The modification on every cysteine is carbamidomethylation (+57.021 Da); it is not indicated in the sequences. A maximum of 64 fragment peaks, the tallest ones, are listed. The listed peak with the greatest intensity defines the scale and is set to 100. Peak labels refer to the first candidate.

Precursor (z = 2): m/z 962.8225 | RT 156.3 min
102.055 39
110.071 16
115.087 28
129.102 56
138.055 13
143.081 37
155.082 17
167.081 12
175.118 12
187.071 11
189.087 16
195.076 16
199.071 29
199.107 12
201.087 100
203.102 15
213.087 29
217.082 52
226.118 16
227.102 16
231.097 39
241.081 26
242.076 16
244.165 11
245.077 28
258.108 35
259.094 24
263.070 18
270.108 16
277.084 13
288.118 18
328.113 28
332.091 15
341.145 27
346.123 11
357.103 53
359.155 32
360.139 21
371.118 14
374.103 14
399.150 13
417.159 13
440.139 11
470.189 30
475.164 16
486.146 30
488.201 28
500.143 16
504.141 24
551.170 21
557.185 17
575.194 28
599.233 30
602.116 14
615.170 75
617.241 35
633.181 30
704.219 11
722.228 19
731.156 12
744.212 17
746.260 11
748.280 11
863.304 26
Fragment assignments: [(143.081, "b2 +AA"), (258.108, "b3 +D"), (359.155, "b4 +T"), (488.201, "b5 +E"), (617.241, "b6 +E"), (748.280, "b7 +M"), (863.304, "b8 +D"), (201.087, "y2-H2O"), (575.194, "y6-H3PO4"), (722.228, "y7-H3PO4"), (341.145, "b4-H2O"), (470.189, "b5-H2O"), (599.233, "b6-H2O"), (115.087, "a2"), (270.108, "internal-ADT-H2O"), (288.118, "internal-ADT"), (328.113, "internal-DTE-H2O"), (346.123, "internal-DTE"), (360.139, "internal-TEE"), (417.159, "internal-ADTE"), (475.164, "internal-DTEE"), (102.055, "E immonium")]
What it could be: {"AADTEEMDIEM[+15.9949]DS[+79.9663]GDEA": "99%"}
Modified residues: oxidation on M11 and phosphorylation on S13; Calculated mass: 1923.6275 Da; Matched intensity: 41%; Cleavages seen: 7 of 16; Protein's organism: Homo sapiens; Residues whose order the peaks leave open: I9-A17

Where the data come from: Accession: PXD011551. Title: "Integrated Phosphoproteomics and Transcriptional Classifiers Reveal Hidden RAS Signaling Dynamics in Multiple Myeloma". The material is from Homo sapiens. Conditions of this sample: health: multiple myeloma; strain: AMO-1; extract: phosphopeptide enrichment (Fe3+-IMAC). Protease: trypsin. Fragment spectra were generated by HCD and measured on Q Exactive Plus.